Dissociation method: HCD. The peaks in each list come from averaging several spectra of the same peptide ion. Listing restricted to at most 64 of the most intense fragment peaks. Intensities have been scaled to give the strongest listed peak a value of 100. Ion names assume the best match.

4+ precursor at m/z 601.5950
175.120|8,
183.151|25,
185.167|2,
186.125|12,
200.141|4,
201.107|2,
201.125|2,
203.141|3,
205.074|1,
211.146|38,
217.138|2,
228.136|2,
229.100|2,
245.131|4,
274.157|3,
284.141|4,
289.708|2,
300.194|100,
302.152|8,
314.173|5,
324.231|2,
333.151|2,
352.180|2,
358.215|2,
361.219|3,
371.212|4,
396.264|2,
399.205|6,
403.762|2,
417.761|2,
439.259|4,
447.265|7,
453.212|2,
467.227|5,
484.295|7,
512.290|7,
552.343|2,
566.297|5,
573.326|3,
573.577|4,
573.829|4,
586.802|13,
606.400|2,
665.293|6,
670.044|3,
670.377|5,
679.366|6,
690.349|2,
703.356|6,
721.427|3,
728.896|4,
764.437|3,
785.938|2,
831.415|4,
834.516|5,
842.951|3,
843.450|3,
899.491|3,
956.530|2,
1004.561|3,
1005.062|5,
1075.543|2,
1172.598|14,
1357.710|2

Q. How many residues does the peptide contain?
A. The peptide is 21 residues long.

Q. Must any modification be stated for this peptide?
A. No, none to report.

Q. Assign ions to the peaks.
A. {"175.120": "y(1)", "467.227": "y(3)", "566.297": "y(4)", "703.356": "y(5)", "352.180": "y(5)++", "831.415": "y(6)", "1075.543": "y(8)", "1172.598": "y(9)", "586.802": "y(9)++", "1357.710": "y(11)", "679.366": "y(11)++", "728.896": "y(12)++", "842.951": "y(14)++", "899.491": "y(15)++", "1004.561": "y(17)++", "670.044": "y(17)+++", "573.326": "y(20)++++", "211.146": "b(2)", "396.264": "b(4)", "606.400": "b(6)", "834.516": "b(8)", "417.761": "b(8)++", "552.343": "b(11)++", "183.151": "a(2)", "186.125": "int GK", "201.107": "int PM-CO", "217.138": "int MI-CO", "229.100": "int PM", "245.131": "int MI", "324.231": "int PLL", "439.259": "int PLLD", "573.577": "y(20)++++ isotope", "573.829": "y(20)++++ 2nd isotope", "670.377": "y(17)+++ isotope", "843.450": "y(14)++ isotope", "1005.062": "y(17)++ isotope"}

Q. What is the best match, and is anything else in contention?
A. LPGKPLLDIVGKPMIQHVYER [99%]